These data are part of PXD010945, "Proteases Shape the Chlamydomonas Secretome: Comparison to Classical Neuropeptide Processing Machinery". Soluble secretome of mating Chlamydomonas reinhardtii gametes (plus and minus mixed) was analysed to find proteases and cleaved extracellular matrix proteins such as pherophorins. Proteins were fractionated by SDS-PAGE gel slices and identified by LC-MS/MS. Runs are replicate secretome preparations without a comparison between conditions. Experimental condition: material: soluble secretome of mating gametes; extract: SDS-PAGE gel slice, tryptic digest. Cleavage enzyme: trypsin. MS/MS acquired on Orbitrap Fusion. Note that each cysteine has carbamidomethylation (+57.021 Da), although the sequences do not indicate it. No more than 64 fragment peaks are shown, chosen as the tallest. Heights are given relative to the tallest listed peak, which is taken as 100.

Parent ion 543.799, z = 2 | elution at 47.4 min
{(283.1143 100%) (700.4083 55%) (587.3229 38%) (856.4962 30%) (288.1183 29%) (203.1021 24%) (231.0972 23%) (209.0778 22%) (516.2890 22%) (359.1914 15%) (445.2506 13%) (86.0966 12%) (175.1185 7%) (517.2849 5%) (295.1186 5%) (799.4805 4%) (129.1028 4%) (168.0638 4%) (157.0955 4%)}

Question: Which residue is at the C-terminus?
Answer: Residue: arginine (R).

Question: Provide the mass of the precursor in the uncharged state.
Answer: Result 1085.583 Da; calc: (m/z − 1.00728) × 2.

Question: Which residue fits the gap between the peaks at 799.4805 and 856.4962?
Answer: For a gap of 57.0157, the match is glycine (G), with residue mass 57.0215.

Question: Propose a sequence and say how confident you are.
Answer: TEGVLAAGAAAR - 99%

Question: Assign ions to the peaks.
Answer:
* 86.0966 = Imm-L/I
* 129.1028 = int. GV-CO
* 157.0955 = int. GV
* 175.1185 = y1
* 203.1021 = a2
* 231.0972 = b2
* 288.1183 = b3
* 445.2506 = y5
* 516.2890 = y6
* 587.3229 = y7
* 700.4083 = y8
* 799.4805 = y9
* 856.4962 = y10

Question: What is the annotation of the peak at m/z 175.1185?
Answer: The ion at m/z 175.1185 is y1, corresponding to the last residue (R), charge 1+.

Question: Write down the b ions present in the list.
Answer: b2 and b3.

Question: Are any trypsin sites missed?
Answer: There are none.